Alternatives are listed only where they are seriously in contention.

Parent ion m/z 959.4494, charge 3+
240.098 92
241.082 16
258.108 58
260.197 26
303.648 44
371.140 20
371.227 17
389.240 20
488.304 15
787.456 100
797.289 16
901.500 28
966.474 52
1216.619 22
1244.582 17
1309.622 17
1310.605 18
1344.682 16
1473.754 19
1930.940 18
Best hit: EQMGDNSAIAQEEEKEWNPTTVELK
Confidence: good, 90%
PTMs: none
Mass error: +2.8 ppm
Backbone bonds with an ion: 9 of 24
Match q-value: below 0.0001
From protein: Methionine--tRNA ligase (metG, A0AAX1K2M5)
Taxon: Streptococcus mutans
Measured neutral mass: 2875.326 Da
Order not fixed by the main ion series: E1-Q2, M3-I9, A10-E13, E14-K15, E16-W17, P19-T21, L24-K25
Fragment annotation: 240.098 = b2-H2O; 241.082 = b2-NH3; 258.108 = b2; 260.197 = y2; 371.140 = b3-H2O; 371.227 = y3-H2O; 389.240 = y3; 488.304 = y4; 787.456 = y7; 901.500 = y8; 1216.619 = y10; 1473.754 = y12; 1930.940 = y16

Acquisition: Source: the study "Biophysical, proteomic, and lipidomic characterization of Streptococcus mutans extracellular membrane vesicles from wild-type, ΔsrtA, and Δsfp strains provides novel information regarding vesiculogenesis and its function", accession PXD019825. This sample is of Streptococcus mutans serotype C origin. Sample details: material: cytoplasmic membrane; medium: Terleckyj defined medium; genotype: srtA deletion. Protease used: trypsin. Source instrument: Q Exactive HF.